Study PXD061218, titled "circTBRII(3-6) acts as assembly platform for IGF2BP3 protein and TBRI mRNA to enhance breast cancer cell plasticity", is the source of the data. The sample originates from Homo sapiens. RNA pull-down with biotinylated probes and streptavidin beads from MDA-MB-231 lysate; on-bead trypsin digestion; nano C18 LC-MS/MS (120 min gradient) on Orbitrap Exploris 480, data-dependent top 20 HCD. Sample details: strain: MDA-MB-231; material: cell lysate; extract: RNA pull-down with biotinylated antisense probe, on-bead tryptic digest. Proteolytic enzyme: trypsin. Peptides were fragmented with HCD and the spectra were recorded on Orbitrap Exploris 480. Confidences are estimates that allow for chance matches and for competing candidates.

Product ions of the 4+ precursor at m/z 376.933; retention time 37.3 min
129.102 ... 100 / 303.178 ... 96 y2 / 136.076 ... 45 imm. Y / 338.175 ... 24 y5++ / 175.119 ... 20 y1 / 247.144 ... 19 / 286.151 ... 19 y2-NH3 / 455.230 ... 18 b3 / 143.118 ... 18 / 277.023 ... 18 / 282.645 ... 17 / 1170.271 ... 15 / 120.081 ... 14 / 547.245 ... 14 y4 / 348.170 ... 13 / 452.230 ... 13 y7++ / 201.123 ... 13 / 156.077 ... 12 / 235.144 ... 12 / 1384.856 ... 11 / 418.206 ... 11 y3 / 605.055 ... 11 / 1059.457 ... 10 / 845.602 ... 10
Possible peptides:
  KYYM[Oxidation]DLKEN[Deamidated]QR, 99%
PTMs: oxidation on M4 and deamidation on N9
Formula: C65H101N17O22S
Calculated monoisotopic mass: 1503.7028 Da
Matched intensity: 47%
Backbone bonds with an ion: 7 of 10
Species: Homo sapiens
Order not shown by the fragments: K1-Y3, D5-L6